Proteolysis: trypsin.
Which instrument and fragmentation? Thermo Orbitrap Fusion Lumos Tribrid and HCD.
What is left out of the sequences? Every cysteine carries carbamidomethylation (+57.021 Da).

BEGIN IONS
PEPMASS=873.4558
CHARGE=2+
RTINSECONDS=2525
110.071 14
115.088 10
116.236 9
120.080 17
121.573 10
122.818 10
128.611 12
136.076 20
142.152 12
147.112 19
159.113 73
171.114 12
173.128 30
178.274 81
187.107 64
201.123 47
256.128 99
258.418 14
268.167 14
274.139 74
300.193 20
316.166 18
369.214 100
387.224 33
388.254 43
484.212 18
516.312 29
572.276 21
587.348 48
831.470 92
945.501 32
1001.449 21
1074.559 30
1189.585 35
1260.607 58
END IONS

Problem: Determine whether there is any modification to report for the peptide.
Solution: No.

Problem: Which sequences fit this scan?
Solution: SVSLVADENPFAQGALK
Estimated confidence: 99%

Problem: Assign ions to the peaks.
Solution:
m/z 120.080: imm(F)
m/z 147.112: y1
m/z 159.113: a2
m/z 171.114: int VA
m/z 173.128: int SL-CO
m/z 187.107: b2
m/z 201.123: int SL
m/z 256.128: b3-H2O
m/z 274.139: b3
m/z 300.193: int VSL
m/z 316.166: int PFA
m/z 369.214: b4-H2O
m/z 387.224: b4
m/z 388.254: y4
m/z 516.312: y5
m/z 587.348: y6
m/z 831.470: y8
m/z 945.501: y9
m/z 1074.559: y10
m/z 1189.585: y11
m/z 1260.607: y12

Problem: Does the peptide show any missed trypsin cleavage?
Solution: No missed sites.

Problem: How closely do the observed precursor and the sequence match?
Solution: Expected m/z 873.4571; deviation -1.4 ppm.

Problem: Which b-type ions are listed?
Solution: b2, b3 and b4.